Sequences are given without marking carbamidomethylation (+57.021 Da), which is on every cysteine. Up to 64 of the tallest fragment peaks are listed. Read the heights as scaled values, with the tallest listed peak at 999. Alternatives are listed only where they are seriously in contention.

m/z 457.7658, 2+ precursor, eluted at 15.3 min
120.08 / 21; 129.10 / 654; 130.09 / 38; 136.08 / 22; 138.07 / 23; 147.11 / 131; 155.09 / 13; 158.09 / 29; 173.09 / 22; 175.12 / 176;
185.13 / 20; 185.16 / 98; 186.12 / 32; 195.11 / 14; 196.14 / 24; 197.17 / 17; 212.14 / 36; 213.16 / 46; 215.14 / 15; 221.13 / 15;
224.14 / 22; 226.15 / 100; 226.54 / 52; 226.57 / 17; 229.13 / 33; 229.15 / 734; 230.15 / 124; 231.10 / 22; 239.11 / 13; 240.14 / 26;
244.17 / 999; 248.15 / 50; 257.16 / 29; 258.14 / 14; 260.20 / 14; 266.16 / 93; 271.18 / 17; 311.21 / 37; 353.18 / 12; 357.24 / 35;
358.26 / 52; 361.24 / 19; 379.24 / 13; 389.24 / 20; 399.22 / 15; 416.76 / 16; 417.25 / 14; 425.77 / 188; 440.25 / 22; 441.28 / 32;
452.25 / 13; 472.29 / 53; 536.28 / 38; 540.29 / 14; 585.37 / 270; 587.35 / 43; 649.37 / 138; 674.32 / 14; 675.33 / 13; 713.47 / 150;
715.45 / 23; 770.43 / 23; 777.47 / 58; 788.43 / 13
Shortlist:
- HKLTIM(ox)R | 75%
- HKLTLM(ox)R | 10%
I/L variants: identical fragment masses.
Precursor neutral mass: 913.517 Da
Peak labels for the first candidate:
585.37  y5-CH4SO
425.77  precursor-CH4SO(2+)
175.12  y1
713.47  y6-CH4SO
649.37  y5
266.16  b2
777.47  y6
472.29  y4-CH4SO
248.15  b2-H2O
536.28  y4
158.09  y1-NH3
389.24  y6(2+)
361.24  b3-H2O
379.24  b3

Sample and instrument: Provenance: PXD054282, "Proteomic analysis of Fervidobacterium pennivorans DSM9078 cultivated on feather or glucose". Sample source (organism): Fervidobacterium pennivorans DSM 9078. Conditions of this sample: strain: DSM 9078; genome: CP003260. Cleavage enzyme: trypsin. The instrument in this experiment was Orbitrap Exploris 480.